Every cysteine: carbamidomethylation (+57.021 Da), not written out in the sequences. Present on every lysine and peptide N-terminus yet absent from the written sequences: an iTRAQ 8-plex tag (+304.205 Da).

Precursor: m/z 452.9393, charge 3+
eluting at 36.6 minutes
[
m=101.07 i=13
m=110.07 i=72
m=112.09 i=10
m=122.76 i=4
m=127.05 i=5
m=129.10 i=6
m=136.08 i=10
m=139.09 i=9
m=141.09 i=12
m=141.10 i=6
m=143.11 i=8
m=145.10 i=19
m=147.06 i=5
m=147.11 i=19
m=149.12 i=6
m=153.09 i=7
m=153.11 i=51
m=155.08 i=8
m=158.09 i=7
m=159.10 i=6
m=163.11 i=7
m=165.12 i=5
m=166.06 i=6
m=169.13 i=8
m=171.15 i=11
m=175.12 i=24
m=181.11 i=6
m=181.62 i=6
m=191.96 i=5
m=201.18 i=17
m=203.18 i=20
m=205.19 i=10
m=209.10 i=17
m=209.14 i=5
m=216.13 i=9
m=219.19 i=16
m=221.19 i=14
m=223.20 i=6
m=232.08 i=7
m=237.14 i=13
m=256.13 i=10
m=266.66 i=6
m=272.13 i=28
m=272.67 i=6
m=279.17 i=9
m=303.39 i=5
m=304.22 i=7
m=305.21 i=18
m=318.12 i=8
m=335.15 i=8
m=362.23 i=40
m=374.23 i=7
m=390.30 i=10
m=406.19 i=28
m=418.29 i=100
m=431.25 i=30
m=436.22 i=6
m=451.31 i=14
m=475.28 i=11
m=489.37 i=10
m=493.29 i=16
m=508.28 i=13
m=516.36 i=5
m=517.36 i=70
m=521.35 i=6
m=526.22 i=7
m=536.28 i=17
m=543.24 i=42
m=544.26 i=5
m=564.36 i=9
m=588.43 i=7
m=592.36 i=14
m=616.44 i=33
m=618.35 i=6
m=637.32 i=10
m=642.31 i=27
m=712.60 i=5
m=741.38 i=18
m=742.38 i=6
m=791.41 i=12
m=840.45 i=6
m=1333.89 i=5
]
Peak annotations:
mz,ion
175.12,y1 +R
335.15,y2 +C
406.19,y3 +A
543.24,y4 +H
272.13,y4++
642.31,y5 +V
741.38,y6 +V
840.45,y7 +V
418.29,b1 +L
517.36,b2 +V
616.44,b3 +V
158.09,y1-NH3
318.12,y2-NH3
526.22,y4-NH3
390.30,a1
489.37,a2
181.11,internal HA-CO
209.10,internal HA
209.14,internal VH-CO
232.08,internal AC
237.14,internal VH
110.07,imm. H
112.09,imm. R-NH3
Candidate sequences:
1. LVVVVHACR	99%
PTMs: only the fixed ones
Chemical formula: C53[13C]7H105N18[15N]O14S
Mass error: -3.9 ppm
Matched intensity: 46%
Neutral mass: 1355.796 Da

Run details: Origin (species): Capra hircus. The sample: strain: Anhui white goat; material: ovary; itraq mix: prepubertal and pubertal ovaries. Proteolysis: trypsin. Spectra were acquired on Q Exactive HF.